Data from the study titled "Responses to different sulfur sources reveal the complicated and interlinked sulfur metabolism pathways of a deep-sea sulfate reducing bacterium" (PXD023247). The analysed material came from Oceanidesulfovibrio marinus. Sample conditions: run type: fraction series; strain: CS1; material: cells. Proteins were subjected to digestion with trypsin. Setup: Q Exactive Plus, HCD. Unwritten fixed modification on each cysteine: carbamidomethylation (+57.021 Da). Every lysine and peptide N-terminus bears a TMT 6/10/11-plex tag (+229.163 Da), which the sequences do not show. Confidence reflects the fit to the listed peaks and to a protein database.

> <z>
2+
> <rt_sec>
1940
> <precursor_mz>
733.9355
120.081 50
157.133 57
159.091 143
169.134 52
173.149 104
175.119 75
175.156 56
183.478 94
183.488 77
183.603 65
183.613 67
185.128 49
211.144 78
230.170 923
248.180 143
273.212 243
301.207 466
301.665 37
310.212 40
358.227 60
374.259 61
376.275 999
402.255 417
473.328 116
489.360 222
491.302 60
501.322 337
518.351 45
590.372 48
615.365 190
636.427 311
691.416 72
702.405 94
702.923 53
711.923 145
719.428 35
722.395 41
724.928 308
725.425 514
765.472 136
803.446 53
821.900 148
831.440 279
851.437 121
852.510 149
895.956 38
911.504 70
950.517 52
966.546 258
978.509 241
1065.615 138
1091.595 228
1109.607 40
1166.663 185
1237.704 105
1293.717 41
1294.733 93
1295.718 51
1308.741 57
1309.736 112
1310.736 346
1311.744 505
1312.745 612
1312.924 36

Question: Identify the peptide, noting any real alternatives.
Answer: ATVNSEFIK
Posterior probability: 0.99

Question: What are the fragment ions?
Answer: 120.081 immonium F | 230.170 cleaved tag | 273.212 a1 | 301.207 b1 | 374.259 a2 | 376.275 y1 | 402.255 b2 | 473.328 a3 | 489.360 y2 | 501.322 b3 | 615.365 b4 | 636.427 y3 | 702.405 b5 | 724.928 prec-H2O++ | 725.425 prec-NH3++ | 765.472 y4 | 803.446 a6 | 831.440 b6 | 852.510 y5 | 950.517 a7 | 966.546 y6 | 978.509 b7 | 1065.615 y7 | 1091.595 b8 | 1166.663 y8

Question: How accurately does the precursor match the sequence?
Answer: Calculated m/z 733.9346 implies an error of +1.2 ppm.

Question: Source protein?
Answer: 4Fe-4S dicluster domain-containing protein (DQK91_16385, A0A6P1ZD44), residues 2 to 10.